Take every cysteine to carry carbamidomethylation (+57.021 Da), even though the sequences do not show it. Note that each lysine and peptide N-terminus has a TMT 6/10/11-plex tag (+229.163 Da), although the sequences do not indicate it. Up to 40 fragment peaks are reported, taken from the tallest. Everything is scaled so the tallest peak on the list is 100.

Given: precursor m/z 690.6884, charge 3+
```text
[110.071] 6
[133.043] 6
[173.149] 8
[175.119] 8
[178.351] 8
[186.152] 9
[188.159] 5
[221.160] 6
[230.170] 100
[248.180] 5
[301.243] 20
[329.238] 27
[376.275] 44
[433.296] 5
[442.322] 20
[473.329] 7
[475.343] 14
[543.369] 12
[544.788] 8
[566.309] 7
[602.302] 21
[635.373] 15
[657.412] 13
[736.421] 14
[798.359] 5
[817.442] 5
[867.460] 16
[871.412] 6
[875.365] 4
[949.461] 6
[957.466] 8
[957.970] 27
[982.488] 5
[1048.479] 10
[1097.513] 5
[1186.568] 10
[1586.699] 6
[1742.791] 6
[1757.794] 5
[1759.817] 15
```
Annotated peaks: y1 at 376.275, y2 at 475.343, y3 at 635.373, y4 at 736.421, y5 at 867.460, y6 at 982.488, y7 at 1097.513, y12++ at 871.412, b1 at 329.238, b2 at 442.322, b3 at 543.369, b4 at 657.412, b5 at 817.442, b7++ at 544.788, b8++ at 602.302, b11++ at 798.359, b8-NH3 at 1186.568, a1 at 301.243, immonium C(cam) at 133.043, tag ion at 230.170
Proposed peptides:
- VLTNCRDDMTCVK 99%
Calculated mass: 2069.0473 Da; Error: -1.9 ppm; Matched intensity: 69%; Backbone bonds with an ion: 12 of 12; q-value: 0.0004; Measured neutral mass: 2069.043 Da; Termini: one end was not made by the enzyme; Order not shown by the fragments: none

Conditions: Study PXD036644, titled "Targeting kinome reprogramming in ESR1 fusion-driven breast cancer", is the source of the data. The study's record names Homo sapiens and Mus musculus. Digestion: trypsin. Acquisition details: instrument LTQ Orbitrap, fragmentation HCD.